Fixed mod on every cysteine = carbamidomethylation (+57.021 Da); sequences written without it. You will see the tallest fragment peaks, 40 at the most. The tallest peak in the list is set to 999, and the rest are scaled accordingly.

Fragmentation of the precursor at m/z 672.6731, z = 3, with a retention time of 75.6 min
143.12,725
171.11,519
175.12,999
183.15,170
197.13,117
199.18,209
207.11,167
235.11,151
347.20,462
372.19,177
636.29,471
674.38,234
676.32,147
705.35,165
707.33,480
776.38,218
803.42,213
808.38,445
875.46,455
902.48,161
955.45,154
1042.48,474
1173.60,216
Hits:
* KNEGIYAVVSFTASSDATR	high
Precursor mass error: +0.7 ppm
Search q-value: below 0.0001
Measured neutral mass: 2014.997 Da
Order taken from the database: K1-E3, G4-Y6, S14-D16, A17-T18
Interpreted peaks: y1 175.12, int(GI-CO) 143.12, int(GI) 171.11, y7 707.33, y10 1042.48, y6 636.29, y3 347.20, b8 875.46, y8 808.38, b7 776.38, b3 372.19, int(YA-CO) 207.11, b6 705.35, y9 955.45, int(YA) 235.11

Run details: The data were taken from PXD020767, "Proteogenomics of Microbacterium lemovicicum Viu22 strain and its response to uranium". Species of origin: Microbacterium sp. LEw-1055. The digestion used trypsin. Mass spectrometer used: Q Exactive HF.